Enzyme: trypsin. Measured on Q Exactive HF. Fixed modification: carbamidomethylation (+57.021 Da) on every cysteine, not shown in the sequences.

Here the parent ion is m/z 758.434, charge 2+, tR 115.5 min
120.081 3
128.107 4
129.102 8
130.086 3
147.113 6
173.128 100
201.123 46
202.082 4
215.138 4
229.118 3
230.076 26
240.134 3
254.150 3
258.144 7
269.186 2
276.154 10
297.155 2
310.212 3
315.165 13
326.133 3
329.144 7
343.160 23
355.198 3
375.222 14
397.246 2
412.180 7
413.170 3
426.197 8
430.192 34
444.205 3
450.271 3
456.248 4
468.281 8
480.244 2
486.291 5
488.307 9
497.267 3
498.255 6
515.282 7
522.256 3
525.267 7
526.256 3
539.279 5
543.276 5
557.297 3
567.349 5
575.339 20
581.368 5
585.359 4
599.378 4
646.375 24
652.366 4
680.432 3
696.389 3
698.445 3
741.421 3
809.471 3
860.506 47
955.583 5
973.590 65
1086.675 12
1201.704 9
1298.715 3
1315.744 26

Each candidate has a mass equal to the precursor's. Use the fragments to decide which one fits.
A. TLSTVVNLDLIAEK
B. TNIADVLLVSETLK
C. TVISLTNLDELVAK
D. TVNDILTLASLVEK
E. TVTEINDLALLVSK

D. Ion types: b and y; matched: 3 for A, 1 for B, 4 for C, 15 for D and 3 for E.

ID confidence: confident
Identified fragments: 173.128 (a2); 973.590 (y9); 860.506 (y8); 201.123 (b2); 430.192 (b4); 1315.744 (y12); 230.076 (internal ND); 646.375 (y6); 343.160 (internal NDI); 575.339 (y5); 375.222 (y3); 315.165 (b3); 1086.675 (y10); 276.154 (y2); 488.307 (y4); 1201.704 (y11); 129.102 (y1-H2O); 258.144 (y2-H2O); 525.267 (b5-H2O); 412.180 (b4-H2O); 515.282 (a5); 329.144 (internal VND); 147.113 (y1); 543.276 (b5); 955.583 (y9-H2O); 202.082 (internal ND-CO); 456.248 (internal NDIL); 215.138 (internal LT); 229.118 (internal DI); 413.170 (b4-NH3); 130.086 (y1-NH3); 1298.715 (y12-NH3); 297.155 (b3-H2O)